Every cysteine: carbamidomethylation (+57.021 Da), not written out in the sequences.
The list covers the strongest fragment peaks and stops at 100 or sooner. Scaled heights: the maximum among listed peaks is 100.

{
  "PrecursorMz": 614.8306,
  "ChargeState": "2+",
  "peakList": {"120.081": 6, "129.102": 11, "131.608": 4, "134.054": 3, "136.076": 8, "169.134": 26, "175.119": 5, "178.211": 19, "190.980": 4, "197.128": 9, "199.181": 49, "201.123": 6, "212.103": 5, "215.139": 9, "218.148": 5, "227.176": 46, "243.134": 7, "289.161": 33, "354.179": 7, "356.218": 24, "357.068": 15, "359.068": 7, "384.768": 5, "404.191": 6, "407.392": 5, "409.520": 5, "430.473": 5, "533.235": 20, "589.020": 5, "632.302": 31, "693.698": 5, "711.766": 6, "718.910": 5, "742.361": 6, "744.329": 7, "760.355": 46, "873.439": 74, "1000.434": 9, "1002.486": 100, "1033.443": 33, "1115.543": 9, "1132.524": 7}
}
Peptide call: LLELQVEDNR (near certain, 99%)
PTMs: none; Molecular formula: C52H89N15O19; Precursor error: +0.6 ppm; Bonds covered: 8 of 9; From protein: Uncharacterized protein LOC113496502 (LOC113496502, A0A7E5VT69); Position in protein: 874-883; Residues the ladder does not order: none
Assigned peaks: y8 = 1002.486, y7 = 873.439, a2 = 199.181, b2 = 227.176, y6 = 760.355, y2 = 289.161, y5 = 632.302, b3 = 356.218, y4 = 533.235, int. LE-CO = 215.139, int. LE = 243.134, y6-H2O = 742.361, y3 = 404.191, y1 = 175.119

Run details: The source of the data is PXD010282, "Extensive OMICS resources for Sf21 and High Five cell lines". Species listed for the study: Spodoptera frugiperda and Trichoplusia ni. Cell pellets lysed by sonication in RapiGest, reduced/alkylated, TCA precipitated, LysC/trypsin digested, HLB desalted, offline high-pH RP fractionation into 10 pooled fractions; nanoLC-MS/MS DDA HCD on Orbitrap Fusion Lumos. Conditions of this sample: strain: High Five; material: cells; extract: tryptic peptides, high pH reversed-phase prefractionated; method: MaxQuant Andromeda peak list, HCD FTMS. The peptides result from digestion with trypsin. The peak lists were processed by MaxQuant, which moves fragments of known charge to their 1+ m/z.